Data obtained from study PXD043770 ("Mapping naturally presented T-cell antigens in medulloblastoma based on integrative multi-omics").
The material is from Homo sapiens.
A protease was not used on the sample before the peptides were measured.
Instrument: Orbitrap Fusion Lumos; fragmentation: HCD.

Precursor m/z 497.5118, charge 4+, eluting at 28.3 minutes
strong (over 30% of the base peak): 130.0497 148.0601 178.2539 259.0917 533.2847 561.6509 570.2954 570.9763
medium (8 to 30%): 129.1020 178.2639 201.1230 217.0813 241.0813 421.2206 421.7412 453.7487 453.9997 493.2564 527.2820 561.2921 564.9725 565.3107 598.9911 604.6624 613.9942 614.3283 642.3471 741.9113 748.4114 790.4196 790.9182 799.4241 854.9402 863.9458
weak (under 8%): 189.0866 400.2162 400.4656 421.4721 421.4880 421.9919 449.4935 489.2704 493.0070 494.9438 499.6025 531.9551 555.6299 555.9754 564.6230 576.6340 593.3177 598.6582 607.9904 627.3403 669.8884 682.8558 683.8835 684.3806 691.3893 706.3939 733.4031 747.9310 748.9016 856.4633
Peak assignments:
130.0497	y_1-H2O
148.0601	y_1
189.0866	a_2
217.0813	b_2
259.0917	y_2-H2O
493.0070	precursor-H2O^4
493.2564	precursor-NH3^4
494.9438	b_12^3
533.2847	b_13^3
570.9763	b_14^3
613.9942	b_15^3
614.3283	b_15^3+i
642.3471	b_10^2
706.3939	b_11^2
733.4031	b_12-NH3^2
741.9113	b_12^2
790.4196	b_13-H2O^2
790.9182	b_13-NH3^2
799.4241	b_13^2
Proposed sequence: TDKHFREKLQKADIEE (0.90)
Formula: C86H139N25O29
Calculated mass: 1986.0171 Da
Mass error: +0.5 ppm
Explained intensity: 45%
Cleavages seen: 7 of 15
Source protein: Nucleobindin-2 (NUCB2, P80303)
Protein positions: 67-82
Neutral mass: 1986.018 Da
Order not shown by the fragments: T1-D2, K3-Q10